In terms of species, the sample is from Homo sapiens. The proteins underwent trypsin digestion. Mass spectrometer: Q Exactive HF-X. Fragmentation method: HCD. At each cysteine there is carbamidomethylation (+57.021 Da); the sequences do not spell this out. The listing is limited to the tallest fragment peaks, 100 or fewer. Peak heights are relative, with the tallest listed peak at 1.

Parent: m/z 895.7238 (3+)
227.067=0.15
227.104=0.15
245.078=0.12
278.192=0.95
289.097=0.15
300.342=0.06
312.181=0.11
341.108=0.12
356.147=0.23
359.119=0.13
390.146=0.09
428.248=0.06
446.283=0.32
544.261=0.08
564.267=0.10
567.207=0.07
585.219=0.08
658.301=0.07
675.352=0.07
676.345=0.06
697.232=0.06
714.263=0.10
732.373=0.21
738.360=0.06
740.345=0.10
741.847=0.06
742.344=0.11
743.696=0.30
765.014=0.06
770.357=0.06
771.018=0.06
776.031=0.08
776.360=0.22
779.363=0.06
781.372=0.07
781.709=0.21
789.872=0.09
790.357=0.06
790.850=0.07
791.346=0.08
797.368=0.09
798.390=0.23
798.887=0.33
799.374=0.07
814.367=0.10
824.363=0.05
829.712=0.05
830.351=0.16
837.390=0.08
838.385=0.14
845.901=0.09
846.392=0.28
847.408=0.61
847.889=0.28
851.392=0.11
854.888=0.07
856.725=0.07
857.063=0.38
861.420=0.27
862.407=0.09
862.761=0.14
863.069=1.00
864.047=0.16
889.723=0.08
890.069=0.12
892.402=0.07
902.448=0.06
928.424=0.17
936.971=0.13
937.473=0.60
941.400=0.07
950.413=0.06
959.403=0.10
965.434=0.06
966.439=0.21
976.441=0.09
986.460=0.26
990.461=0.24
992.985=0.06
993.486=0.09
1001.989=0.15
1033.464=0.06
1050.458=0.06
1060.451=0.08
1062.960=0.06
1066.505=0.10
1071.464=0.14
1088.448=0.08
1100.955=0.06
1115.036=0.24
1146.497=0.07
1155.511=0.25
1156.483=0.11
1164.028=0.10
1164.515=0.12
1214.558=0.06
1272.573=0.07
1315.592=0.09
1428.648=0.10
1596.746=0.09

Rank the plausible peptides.
EDNPEEPSK[+4.0251]EITSHEEGGGDVS[+79.9663]PR[+6.0201]
Posterior probability: 99%
Runners-up: nothing close

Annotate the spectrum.
227.07 (b(2)-H2O) | 227.10 (PE internal) | 245.08 (b(2)) | 278.19 (y(2)) | 341.11 (b(3)-H2O) | 356.15 (PEE internal) | 359.12 (b(3)) | 446.28 (y(4)-H3PO4) | 544.26 (y(4)) | 564.27 (y(11)-H3PO4 2+) | 567.21 (b(5)-H2O) | 585.22 (b(5)) | 658.30 (y(13)-H3PO4 2+) | 675.35 (y(7)-H3PO4) | 697.23 (b(6)-NH3) | 714.26 (b(6)) | 732.37 (y(8)-H3PO4) | 776.36 (y(21) 3+) | 779.36 (y(15)-H3PO4 2+) | 790.36 (b(14)-H2O 2+) | 790.85 (b(14)-NH3 2+) | 791.35 (b(14)-NH3 2+ M+1) | 799.37 (b(14) 2+) | 814.37 (y(22) 3+) | 830.35 (y(8)) | 854.89 (b(15)-H2O 2+) | 861.42 (y(9)-H3PO4) | 863.07 (precursor-H3PO4 3+) | 889.72 (precursor-H2O 3+) | 890.07 (precursor-NH3 3+) | 928.42 (b(16) 2+) | 937.47 (y(18)-H3PO4 2+) | 941.40 (y(9)-H2O) | 959.40 (y(9)) | 976.44 (b(18)-H2O 2+) | 986.46 (y(18) 2+) | 990.46 (y(10)-H3PO4) | 1001.99 (y(19)-H3PO4 2+) | 1062.96 (b(20)-NH3 2+) | 1066.51 (y(20)-H3PO4 2+) | 1071.46 (b(20) 2+) | 1088.45 (y(10)) | 1115.04 (y(21)-H3PO4 2+) | 1155.51 (b(22)-H3PO4 2+) | 1164.03 (y(21) 2+) | 1214.56 (y(12)-H3PO4) | 1272.57 (b(11)) | 1315.59 (y(13)-H3PO4)